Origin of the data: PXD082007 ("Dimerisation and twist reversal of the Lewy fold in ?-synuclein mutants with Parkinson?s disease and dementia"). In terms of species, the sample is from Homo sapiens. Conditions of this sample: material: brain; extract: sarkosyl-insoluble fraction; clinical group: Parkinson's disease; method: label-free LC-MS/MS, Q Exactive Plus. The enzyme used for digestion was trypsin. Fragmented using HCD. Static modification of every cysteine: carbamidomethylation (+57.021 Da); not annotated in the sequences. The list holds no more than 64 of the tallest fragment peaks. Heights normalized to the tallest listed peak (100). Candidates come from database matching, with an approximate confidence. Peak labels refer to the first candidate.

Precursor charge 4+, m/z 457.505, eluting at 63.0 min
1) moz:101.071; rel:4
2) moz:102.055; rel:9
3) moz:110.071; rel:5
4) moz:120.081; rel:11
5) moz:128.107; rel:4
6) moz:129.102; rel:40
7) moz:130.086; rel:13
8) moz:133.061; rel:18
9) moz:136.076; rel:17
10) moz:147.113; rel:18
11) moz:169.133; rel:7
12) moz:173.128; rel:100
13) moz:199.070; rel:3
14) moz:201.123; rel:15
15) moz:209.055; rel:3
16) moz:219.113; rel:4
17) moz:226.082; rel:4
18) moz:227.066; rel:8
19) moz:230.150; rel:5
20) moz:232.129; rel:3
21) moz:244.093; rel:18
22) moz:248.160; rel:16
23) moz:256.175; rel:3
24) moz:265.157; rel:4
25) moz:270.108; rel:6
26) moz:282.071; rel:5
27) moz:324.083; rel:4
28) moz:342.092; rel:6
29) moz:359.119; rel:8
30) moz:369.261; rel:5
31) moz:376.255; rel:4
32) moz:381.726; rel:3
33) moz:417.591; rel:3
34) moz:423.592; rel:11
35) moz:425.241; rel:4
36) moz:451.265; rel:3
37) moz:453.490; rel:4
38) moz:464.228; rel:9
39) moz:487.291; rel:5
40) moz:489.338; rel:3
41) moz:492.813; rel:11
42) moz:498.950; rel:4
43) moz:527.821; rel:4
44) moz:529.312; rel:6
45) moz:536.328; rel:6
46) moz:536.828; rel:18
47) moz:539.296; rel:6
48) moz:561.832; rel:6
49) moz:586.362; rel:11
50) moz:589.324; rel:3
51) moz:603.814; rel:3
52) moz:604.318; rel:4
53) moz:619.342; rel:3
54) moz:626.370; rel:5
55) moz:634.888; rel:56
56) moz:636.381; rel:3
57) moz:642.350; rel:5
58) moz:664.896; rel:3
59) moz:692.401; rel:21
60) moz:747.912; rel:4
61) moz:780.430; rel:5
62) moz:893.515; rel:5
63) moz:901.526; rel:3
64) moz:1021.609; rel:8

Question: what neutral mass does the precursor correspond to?
With 1.00728 as the proton mass, (m/z − 1.00728) × 4 = 1825.991 Da.

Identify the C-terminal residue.
K, lysine.

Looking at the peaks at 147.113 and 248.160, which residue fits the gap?
Spacing 101.047 -> threonine (T), residue mass 101.048.

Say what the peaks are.
101.07: immonium Q, 102.06: immonium E, 129.10: y1-H2O, 130.09: y1-NH3, 147.11: y1, 173.13: a2, 201.12: b2, 230.15: y2-H2O, 244.09: internal-DQ, 248.16: y2, 256.18: internal-VR, 359.12: internal-DQD, 376.26: y3, 423.59: y11³⁺, 487.29: y8²⁺, 489.34: y4, 527.82: y9-H2O²⁺, 536.83: y9²⁺, 586.36: y10²⁺, 626.37: y11-NH3²⁺, 634.89: y11²⁺, 692.40: y12²⁺, 747.91: y13-NH3²⁺

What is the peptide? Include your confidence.
SLDQDPVVRAQEIKTK, 99%

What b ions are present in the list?
b2.

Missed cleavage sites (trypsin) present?
The count is 2, after R9 and K14.